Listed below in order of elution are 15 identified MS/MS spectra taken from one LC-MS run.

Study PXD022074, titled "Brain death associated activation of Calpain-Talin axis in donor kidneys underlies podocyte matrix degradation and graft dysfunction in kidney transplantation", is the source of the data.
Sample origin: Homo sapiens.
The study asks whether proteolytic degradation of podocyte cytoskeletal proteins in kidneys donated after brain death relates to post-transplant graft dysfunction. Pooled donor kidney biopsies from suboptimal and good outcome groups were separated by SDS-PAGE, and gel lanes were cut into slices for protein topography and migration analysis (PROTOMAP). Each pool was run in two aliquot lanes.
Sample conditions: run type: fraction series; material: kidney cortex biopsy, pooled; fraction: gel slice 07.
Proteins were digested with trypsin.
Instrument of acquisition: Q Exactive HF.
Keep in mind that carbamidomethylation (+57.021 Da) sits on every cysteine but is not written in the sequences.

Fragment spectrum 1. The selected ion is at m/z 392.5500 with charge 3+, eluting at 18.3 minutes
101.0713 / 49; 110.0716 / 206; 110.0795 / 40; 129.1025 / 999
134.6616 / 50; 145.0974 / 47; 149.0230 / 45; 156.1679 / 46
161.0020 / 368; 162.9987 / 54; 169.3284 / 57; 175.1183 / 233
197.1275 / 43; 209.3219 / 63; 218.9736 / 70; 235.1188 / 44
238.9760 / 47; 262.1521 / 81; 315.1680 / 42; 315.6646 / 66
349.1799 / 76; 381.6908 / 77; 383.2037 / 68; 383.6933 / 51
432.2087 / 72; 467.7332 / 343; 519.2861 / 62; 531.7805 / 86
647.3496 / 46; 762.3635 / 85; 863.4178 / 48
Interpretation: LKATDQEKSR
Confidence in the match: confident
Next best: n/a
Fragment annotation:
101.0713 / 49 = Q immonium; 110.0716 / 206 = unknown; 110.0795 / 40 = unknown; 129.1025 / 999 = unknown
134.6616 / 50 = unknown; 145.0974 / 47 = unknown; 149.0230 / 45 = unknown; 156.1679 / 46 = unknown
161.0020 / 368 = unknown; 162.9987 / 54 = unknown; 169.3284 / 57 = unknown; 175.1183 / 233 = y1
197.1275 / 43 = unknown; 209.3219 / 63 = unknown; 218.9736 / 70 = unknown; 235.1188 / 44 = unknown
238.9760 / 47 = unknown; 262.1521 / 81 = y2; 315.1680 / 42 = y5-H2O^2+; 315.6646 / 66 = y5-NH3^2+
349.1799 / 76 = unknown; 381.6908 / 77 = y6^2+; 383.2037 / 68 = unknown; 383.6933 / 51 = unknown
432.2087 / 72 = y7^2+; 467.7332 / 343 = y8^2+; 519.2861 / 62 = y4; 531.7805 / 86 = y9^2+
647.3496 / 46 = y5; 762.3635 / 85 = y6; 863.4178 / 48 = y7

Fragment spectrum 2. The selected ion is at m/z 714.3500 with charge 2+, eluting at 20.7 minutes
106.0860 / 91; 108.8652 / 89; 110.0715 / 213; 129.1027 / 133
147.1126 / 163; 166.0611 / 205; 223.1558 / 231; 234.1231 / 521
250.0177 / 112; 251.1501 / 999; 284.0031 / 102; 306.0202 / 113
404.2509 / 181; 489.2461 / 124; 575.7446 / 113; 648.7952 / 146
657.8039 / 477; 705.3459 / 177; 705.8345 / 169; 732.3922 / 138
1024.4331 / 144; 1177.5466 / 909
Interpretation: LHSDQDRGDGSLK
Confidence in the match: fairly confident
Next best: n/a
Fragment annotation:
106.0860 / 91 = unknown; 108.8652 / 89 = unknown; 110.0715 / 213 = H immonium; 129.1027 / 133 = y1-H2O
147.1126 / 163 = y1; 166.0611 / 205 = unknown; 223.1558 / 231 = a2; 234.1231 / 521 = unknown
250.0177 / 112 = unknown; 251.1501 / 999 = b2; 284.0031 / 102 = unknown; 306.0202 / 113 = unknown
404.2509 / 181 = y4; 489.2461 / 124 = unknown; 575.7446 / 113 = b11-H2O^2+; 648.7952 / 146 = y12-H2O^2+
657.8039 / 477 = y12^2+; 705.3459 / 177 = precursor-H2O^2+; 705.8345 / 169 = precursor-NH3^2+; 732.3922 / 138 = y7
1024.4331 / 144 = b9; 1177.5466 / 909 = y11

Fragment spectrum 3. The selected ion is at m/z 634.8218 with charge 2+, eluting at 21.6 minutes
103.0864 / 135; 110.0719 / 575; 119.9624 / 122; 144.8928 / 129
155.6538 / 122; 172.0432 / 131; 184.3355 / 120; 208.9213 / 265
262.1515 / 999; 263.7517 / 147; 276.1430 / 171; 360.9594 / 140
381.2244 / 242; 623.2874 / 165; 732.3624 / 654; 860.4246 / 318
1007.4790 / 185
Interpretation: ISAHQGAQVDSR
Confidence in the match: fairly confident
Next best: n/a
Fragment annotation:
103.0864 / 135 = unknown; 110.0719 / 575 = H immonium; 119.9624 / 122 = unknown; 144.8928 / 129 = unknown
155.6538 / 122 = unknown; 172.0432 / 131 = unknown; 184.3355 / 120 = unknown; 208.9213 / 265 = unknown
262.1515 / 999 = y2; 263.7517 / 147 = unknown; 276.1430 / 171 = unknown; 360.9594 / 140 = unknown
381.2244 / 242 = unknown; 623.2874 / 165 = unknown; 732.3624 / 654 = y7; 860.4246 / 318 = y8
1007.4790 / 185 = b10

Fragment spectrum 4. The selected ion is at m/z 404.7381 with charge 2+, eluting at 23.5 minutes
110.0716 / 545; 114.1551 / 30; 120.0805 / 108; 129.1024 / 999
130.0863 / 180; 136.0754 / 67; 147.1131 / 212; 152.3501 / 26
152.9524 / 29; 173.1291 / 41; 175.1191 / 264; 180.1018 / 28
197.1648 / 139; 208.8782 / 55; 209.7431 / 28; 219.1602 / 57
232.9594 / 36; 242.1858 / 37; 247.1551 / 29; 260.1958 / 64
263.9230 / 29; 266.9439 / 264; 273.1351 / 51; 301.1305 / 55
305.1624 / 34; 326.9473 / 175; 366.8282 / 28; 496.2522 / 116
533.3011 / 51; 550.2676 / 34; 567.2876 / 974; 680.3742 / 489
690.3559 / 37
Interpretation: KIASSFR
Confidence in the match: confident
Next best: n/a
Fragment annotation:
110.0716 / 545 = unknown; 114.1551 / 30 = unknown; 120.0805 / 108 = F immonium; 129.1024 / 999 = unknown
130.0863 / 180 = unknown; 136.0754 / 67 = unknown; 147.1131 / 212 = unknown; 152.3501 / 26 = unknown
152.9524 / 29 = unknown; 173.1291 / 41 = unknown; 175.1191 / 264 = y1; 180.1018 / 28 = unknown
197.1648 / 139 = unknown; 208.8782 / 55 = unknown; 209.7431 / 28 = unknown; 219.1602 / 57 = unknown
232.9594 / 36 = unknown; 242.1858 / 37 = b2; 247.1551 / 29 = unknown; 260.1958 / 64 = unknown
263.9230 / 29 = unknown; 266.9439 / 264 = unknown; 273.1351 / 51 = unknown; 301.1305 / 55 = unknown
305.1624 / 34 = y2-NH3; 326.9473 / 175 = unknown; 366.8282 / 28 = unknown; 496.2522 / 116 = y4
533.3011 / 51 = unknown; 550.2676 / 34 = y5-NH3; 567.2876 / 974 = y5; 680.3742 / 489 = y6
690.3559 / 37 = unknown

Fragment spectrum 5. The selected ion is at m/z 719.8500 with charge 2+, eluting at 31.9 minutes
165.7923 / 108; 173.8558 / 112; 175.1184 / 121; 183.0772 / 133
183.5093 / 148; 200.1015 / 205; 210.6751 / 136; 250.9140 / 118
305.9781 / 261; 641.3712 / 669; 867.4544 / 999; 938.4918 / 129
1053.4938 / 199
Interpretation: AQDADAPEPGLQAR
Confidence in the match: fairly confident
Next best: n/a
Fragment annotation:
165.7923 / 108 = unknown; 173.8558 / 112 = unknown; 175.1184 / 121 = y1; 183.0772 / 133 = b2-NH3
183.5093 / 148 = unknown; 200.1015 / 205 = b2; 210.6751 / 136 = unknown; 250.9140 / 118 = unknown
305.9781 / 261 = unknown; 641.3712 / 669 = y6; 867.4544 / 999 = y8; 938.4918 / 129 = y9
1053.4938 / 199 = unknown

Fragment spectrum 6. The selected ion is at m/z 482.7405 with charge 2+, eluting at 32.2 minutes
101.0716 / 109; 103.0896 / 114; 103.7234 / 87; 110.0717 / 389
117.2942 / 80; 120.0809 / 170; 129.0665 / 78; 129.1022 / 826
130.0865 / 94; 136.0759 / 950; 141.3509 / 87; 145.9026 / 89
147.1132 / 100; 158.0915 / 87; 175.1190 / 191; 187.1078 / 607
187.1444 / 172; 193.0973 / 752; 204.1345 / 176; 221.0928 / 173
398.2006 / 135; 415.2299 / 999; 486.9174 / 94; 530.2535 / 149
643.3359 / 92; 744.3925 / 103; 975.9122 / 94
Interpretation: GYTLDPNGK
Confidence in the match: confident
Next best: n/a
Fragment annotation:
101.0716 / 109 = unknown; 103.0896 / 114 = unknown; 103.7234 / 87 = unknown; 110.0717 / 389 = unknown
117.2942 / 80 = unknown; 120.0809 / 170 = unknown; 129.0665 / 78 = unknown; 129.1022 / 826 = y1-H2O
130.0865 / 94 = y1-NH3; 136.0759 / 950 = Y immonium; 141.3509 / 87 = unknown; 145.9026 / 89 = unknown
147.1132 / 100 = y1; 158.0915 / 87 = unknown; 175.1190 / 191 = unknown; 187.1078 / 607 = y2-NH3
187.1444 / 172 = unknown; 193.0973 / 752 = a2; 204.1345 / 176 = y2; 221.0928 / 173 = b2
398.2006 / 135 = y4-NH3; 415.2299 / 999 = y4; 486.9174 / 94 = unknown; 530.2535 / 149 = y5
643.3359 / 92 = y6; 744.3925 / 103 = y7; 975.9122 / 94 = unknown

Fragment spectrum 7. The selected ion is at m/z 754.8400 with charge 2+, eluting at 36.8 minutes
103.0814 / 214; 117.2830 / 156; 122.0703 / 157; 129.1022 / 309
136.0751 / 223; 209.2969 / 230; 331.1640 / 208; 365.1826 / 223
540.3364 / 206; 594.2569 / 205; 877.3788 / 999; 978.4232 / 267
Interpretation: EATTQTPWSCAEK
Confidence in the match: fairly confident
Next best: n/a
Fragment annotation:
103.0814 / 214 = unknown; 117.2830 / 156 = unknown; 122.0703 / 157 = unknown; 129.1022 / 309 = y1-H2O
136.0751 / 223 = unknown; 209.2969 / 230 = unknown; 331.1640 / 208 = internal TTQ; 365.1826 / 223 = unknown
540.3364 / 206 = unknown; 594.2569 / 205 = y5; 877.3788 / 999 = y7; 978.4232 / 267 = y8

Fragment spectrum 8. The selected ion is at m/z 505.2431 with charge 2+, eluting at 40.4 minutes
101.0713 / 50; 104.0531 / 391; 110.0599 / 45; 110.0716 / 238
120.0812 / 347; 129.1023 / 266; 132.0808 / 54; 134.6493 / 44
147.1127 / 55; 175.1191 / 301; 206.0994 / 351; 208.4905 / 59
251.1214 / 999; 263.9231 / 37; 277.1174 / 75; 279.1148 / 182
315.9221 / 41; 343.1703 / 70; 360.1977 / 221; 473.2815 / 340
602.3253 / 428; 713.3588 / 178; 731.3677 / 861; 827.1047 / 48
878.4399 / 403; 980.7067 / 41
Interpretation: MFEELGQR
Confidence in the match: confident
Next best: n/a
Fragment annotation:
101.0713 / 50 = Q immonium; 104.0531 / 391 = M immonium; 110.0599 / 45 = unknown; 110.0716 / 238 = unknown
120.0812 / 347 = F immonium; 129.1023 / 266 = unknown; 132.0808 / 54 = unknown; 134.6493 / 44 = unknown
147.1127 / 55 = unknown; 175.1191 / 301 = y1; 206.0994 / 351 = unknown; 208.4905 / 59 = unknown
251.1214 / 999 = a2; 263.9231 / 37 = unknown; 277.1174 / 75 = internal FE; 279.1148 / 182 = b2
315.9221 / 41 = unknown; 343.1703 / 70 = y3-NH3; 360.1977 / 221 = y3; 473.2815 / 340 = y4
602.3253 / 428 = y5; 713.3588 / 178 = y6-H2O; 731.3677 / 861 = y6; 827.1047 / 48 = unknown
878.4399 / 403 = y7; 980.7067 / 41 = unknown

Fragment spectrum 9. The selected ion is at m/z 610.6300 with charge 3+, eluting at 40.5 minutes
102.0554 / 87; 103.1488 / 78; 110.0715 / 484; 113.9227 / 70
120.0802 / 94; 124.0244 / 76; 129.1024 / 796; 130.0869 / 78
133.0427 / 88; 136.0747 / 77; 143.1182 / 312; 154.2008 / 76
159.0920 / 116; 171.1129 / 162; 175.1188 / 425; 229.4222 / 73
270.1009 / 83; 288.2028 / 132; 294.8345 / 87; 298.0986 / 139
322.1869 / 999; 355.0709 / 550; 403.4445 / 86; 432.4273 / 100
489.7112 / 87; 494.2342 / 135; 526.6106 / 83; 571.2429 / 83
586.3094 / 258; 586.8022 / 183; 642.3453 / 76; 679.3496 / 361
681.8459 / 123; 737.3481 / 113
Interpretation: AVCHPTAWDLGKGDFR
Confidence in the match: fairly confident
Next best: n/a
Fragment annotation:
102.0554 / 87 = unknown; 103.1488 / 78 = unknown; 110.0715 / 484 = H immonium; 113.9227 / 70 = unknown
120.0802 / 94 = F immonium; 124.0244 / 76 = unknown; 129.1024 / 796 = unknown; 130.0869 / 78 = unknown
133.0427 / 88 = C(cam) immonium; 136.0747 / 77 = unknown; 143.1182 / 312 = a2; 154.2008 / 76 = unknown
159.0920 / 116 = W immonium; 171.1129 / 162 = b2; 175.1188 / 425 = y1; 229.4222 / 73 = unknown
270.1009 / 83 = internal CH-CO; 288.2028 / 132 = unknown; 294.8345 / 87 = unknown; 298.0986 / 139 = internal CH
322.1869 / 999 = y2; 355.0709 / 550 = unknown; 403.4445 / 86 = unknown; 432.4273 / 100 = unknown
489.7112 / 87 = unknown; 494.2342 / 135 = y4; 526.6106 / 83 = unknown; 571.2429 / 83 = unknown
586.3094 / 258 = unknown; 586.8022 / 183 = unknown; 642.3453 / 76 = unknown; 679.3496 / 361 = y6
681.8459 / 123 = y12^2+; 737.3481 / 113 = b7

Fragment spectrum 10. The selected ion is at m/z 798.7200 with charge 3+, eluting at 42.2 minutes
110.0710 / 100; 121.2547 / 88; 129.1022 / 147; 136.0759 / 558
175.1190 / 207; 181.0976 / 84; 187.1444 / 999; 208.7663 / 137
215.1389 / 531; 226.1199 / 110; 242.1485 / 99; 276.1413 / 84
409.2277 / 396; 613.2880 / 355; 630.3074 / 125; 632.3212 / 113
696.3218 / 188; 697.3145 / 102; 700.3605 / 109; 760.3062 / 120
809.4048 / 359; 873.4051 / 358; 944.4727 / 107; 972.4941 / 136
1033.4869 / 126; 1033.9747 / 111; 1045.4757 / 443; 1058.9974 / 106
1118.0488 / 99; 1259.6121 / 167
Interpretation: TIIDKSSENGVDYVIM(+15.99)GM(+15.99)PHR
Confidence in the match: fairly confident
Next best: n/a
Fragment annotation:
110.0710 / 100 = H immonium; 121.2547 / 88 = unknown; 129.1022 / 147 = unknown; 136.0759 / 558 = Y immonium
175.1190 / 207 = y1; 181.0976 / 84 = unknown; 187.1444 / 999 = a2; 208.7663 / 137 = unknown
215.1389 / 531 = b2; 226.1199 / 110 = unknown; 242.1485 / 99 = unknown; 276.1413 / 84 = unknown
409.2277 / 396 = y3; 613.2880 / 355 = y5; 630.3074 / 125 = b12^2+; 632.3212 / 113 = unknown
696.3218 / 188 = y6-CH4SO; 697.3145 / 102 = unknown; 700.3605 / 109 = unknown; 760.3062 / 120 = unknown
809.4048 / 359 = b15-NH3^2+; 873.4051 / 358 = y7; 944.4727 / 107 = unknown; 972.4941 / 136 = unknown
1033.4869 / 126 = b19-NH3^2+; 1033.9747 / 111 = y18^2+; 1045.4757 / 443 = unknown; 1058.9974 / 106 = unknown
1118.0488 / 99 = unknown; 1259.6121 / 167 = b12

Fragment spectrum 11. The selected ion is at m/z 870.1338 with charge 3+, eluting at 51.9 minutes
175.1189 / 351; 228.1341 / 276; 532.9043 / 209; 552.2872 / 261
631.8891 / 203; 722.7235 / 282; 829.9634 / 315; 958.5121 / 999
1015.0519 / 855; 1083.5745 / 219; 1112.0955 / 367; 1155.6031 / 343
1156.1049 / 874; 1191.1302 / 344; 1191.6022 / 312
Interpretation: GAVASGHLQESATSVQTALLNRLER
Confidence in the match: fairly confident
Next best: n/a
Fragment annotation:
175.1189 / 351 = y1; 228.1341 / 276 = b3; 532.9043 / 209 = unknown; 552.2872 / 261 = unknown
631.8891 / 203 = unknown; 722.7235 / 282 = unknown; 829.9634 / 315 = y15^2+; 958.5121 / 999 = y17^2+
1015.0519 / 855 = y18^2+; 1083.5745 / 219 = y19^2+; 1112.0955 / 367 = y20^2+; 1155.6031 / 343 = y21^2+
1156.1049 / 874 = y21^2+ isotope; 1191.1302 / 344 = y22^2+; 1191.6022 / 312 = unknown

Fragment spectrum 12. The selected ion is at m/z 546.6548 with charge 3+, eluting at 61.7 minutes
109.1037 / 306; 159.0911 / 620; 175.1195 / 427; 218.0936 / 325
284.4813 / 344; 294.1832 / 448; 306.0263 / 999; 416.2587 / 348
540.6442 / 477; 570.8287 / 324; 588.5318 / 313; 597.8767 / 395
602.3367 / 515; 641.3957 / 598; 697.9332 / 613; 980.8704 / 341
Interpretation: QDLSLRPLIWAAVR
Confidence in the match: fairly confident
Next best: n/a
Fragment annotation:
109.1037 / 306 = unknown; 159.0911 / 620 = W immonium; 175.1195 / 427 = y1; 218.0936 / 325 = unknown
284.4813 / 344 = unknown; 294.1832 / 448 = unknown; 306.0263 / 999 = unknown; 416.2587 / 348 = y4
540.6442 / 477 = precursor-H2O^3+; 570.8287 / 324 = unknown; 588.5318 / 313 = unknown; 597.8767 / 395 = y10^2+
602.3367 / 515 = y5; 641.3957 / 598 = y11^2+; 697.9332 / 613 = y12^2+; 980.8704 / 341 = unknown

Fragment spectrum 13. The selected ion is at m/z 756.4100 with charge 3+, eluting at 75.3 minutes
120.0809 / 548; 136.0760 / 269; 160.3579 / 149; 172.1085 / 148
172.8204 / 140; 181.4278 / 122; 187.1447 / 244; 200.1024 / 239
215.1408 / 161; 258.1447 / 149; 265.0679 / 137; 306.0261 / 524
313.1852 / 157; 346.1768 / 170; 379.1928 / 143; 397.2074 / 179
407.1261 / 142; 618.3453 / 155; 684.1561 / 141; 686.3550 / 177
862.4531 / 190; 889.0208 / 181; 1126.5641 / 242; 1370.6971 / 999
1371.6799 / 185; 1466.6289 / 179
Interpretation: QALTIVGTLPFTYMLEKWR
Confidence in the match: fairly confident
Next best: n/a
Fragment annotation:
120.0809 / 548 = F immonium; 136.0760 / 269 = Y immonium; 160.3579 / 149 = unknown; 172.1085 / 148 = a2
172.8204 / 140 = unknown; 181.4278 / 122 = unknown; 187.1447 / 244 = unknown; 200.1024 / 239 = b2
215.1408 / 161 = unknown; 258.1447 / 149 = internal EK; 265.0679 / 137 = unknown; 306.0261 / 524 = unknown
313.1852 / 157 = b3; 346.1768 / 170 = internal PFT; 379.1928 / 143 = unknown; 397.2074 / 179 = b4-NH3
407.1261 / 142 = unknown; 618.3453 / 155 = y4; 684.1561 / 141 = unknown; 686.3550 / 177 = unknown
862.4531 / 190 = y6; 889.0208 / 181 = unknown; 1126.5641 / 242 = y8; 1370.6971 / 999 = y10
1371.6799 / 185 = unknown; 1466.6289 / 179 = unknown

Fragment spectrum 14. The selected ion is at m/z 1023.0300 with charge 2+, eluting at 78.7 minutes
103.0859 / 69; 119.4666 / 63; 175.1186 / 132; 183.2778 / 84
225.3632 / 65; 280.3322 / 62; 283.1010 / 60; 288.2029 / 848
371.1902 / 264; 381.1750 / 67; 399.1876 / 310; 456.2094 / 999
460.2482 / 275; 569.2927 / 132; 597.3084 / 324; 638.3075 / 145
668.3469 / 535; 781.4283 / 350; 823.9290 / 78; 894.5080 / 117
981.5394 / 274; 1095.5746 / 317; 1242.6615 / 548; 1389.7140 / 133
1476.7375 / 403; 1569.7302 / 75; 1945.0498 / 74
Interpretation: (-17.03)-QSSLGLSFFNSILAHGDLR
Confidence in the match: confident
Next best: n/a
Fragment annotation:
103.0859 / 69 = unknown; 119.4666 / 63 = unknown; 175.1186 / 132 = y1; 183.2778 / 84 = unknown
225.3632 / 65 = unknown; 280.3322 / 62 = unknown; 283.1010 / 60 = unknown; 288.2029 / 848 = y2
371.1902 / 264 = a4; 381.1750 / 67 = b4-H2O; 399.1876 / 310 = b4; 456.2094 / 999 = b5
460.2482 / 275 = y4; 569.2927 / 132 = b6; 597.3084 / 324 = y5; 638.3075 / 145 = b7-H2O
668.3469 / 535 = y6; 781.4283 / 350 = y7; 823.9290 / 78 = y15^2+; 894.5080 / 117 = y8
981.5394 / 274 = y9; 1095.5746 / 317 = y10; 1242.6615 / 548 = y11; 1389.7140 / 133 = y12
1476.7375 / 403 = y13; 1569.7302 / 75 = unknown; 1945.0498 / 74 = unknown

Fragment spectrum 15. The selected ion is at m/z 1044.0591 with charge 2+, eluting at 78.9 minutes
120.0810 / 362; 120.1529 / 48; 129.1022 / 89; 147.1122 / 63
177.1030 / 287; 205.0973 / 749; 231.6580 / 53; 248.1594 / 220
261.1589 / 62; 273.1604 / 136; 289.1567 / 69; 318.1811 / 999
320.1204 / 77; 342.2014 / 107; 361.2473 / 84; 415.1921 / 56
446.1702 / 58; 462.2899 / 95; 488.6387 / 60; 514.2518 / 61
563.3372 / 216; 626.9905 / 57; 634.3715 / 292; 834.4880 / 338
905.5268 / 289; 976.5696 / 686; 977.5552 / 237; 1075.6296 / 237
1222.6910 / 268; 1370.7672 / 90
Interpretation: GFLLDGDFFVAASLATTLTK
Confidence in the match: confident
Next best: n/a
Fragment annotation:
120.0810 / 362 = F immonium; 120.1529 / 48 = unknown; 129.1022 / 89 = y1-H2O; 147.1122 / 63 = y1
177.1030 / 287 = a2; 205.0973 / 749 = b2; 231.6580 / 53 = unknown; 248.1594 / 220 = y2
261.1589 / 62 = internal FL; 273.1604 / 136 = unknown; 289.1567 / 69 = unknown; 318.1811 / 999 = b3
320.1204 / 77 = internal GDF; 342.2014 / 107 = internal LLD; 361.2473 / 84 = y3; 415.1921 / 56 = unknown
446.1702 / 58 = unknown; 462.2899 / 95 = y4; 488.6387 / 60 = unknown; 514.2518 / 61 = unknown
563.3372 / 216 = y5; 626.9905 / 57 = unknown; 634.3715 / 292 = y6; 834.4880 / 338 = y8
905.5268 / 289 = y9; 976.5696 / 686 = y10; 977.5552 / 237 = unknown; 1075.6296 / 237 = y11
1222.6910 / 268 = y12; 1370.7672 / 90 = unknown